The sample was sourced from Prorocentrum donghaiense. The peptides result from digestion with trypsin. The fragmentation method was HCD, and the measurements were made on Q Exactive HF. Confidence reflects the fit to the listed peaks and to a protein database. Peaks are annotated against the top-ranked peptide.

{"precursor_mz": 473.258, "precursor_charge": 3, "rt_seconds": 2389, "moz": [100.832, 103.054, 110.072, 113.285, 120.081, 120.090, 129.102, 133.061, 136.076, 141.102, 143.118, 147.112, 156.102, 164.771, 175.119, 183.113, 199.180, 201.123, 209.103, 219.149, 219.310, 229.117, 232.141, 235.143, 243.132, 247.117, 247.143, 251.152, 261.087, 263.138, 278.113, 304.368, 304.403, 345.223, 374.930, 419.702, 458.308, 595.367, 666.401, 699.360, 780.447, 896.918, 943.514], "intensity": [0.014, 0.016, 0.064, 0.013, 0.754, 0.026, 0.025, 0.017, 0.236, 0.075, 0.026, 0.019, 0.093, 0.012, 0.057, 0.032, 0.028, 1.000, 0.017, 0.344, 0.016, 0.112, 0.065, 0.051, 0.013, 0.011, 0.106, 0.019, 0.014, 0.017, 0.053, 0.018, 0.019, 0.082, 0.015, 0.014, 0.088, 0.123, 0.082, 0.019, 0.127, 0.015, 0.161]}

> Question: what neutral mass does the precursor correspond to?
With 1.00728 as the proton mass, (m/z − 1.00728) × 3 = 1416.752 Da.

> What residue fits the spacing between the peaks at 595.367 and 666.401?
A gap of 71.034 fits alanine (A), residue mass 71.037.

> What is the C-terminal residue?
Residue: arginine (R).

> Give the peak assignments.
110.072 immonium H | 120.081 immonium F | 136.076 immonium Y | 175.119 y1+ | 201.123 a2+ | 209.103 int. AH | 219.149 int. FV-CO | 229.117 b2+ | 232.141 y2+ | 235.143 int. VY-CO | 247.143 int. FV | 251.152 int. HL | 263.138 int. VY | 278.113 int. YN | 345.223 y3+ | 458.308 y4+ | 595.367 y5+ | 666.401 y6+ | 780.447 y7+ | 943.514 y8+

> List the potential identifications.
DIFVYNAHLIGR
Estimated confidence: near certain

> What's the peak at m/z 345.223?
The annotation at m/z 345.223 is y3+, which stands for the last 3 residues (IGR), charge 1+.

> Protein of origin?
CSD domain-containing protein (PCOR1329_LOCUS14223, A0ABN9QWW7, Prorocentrum cordatum), residues 120 to 131.

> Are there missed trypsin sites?
No site was missed.

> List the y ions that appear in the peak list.
y1, y2, y3, y4, y5, y6, y7 and y8.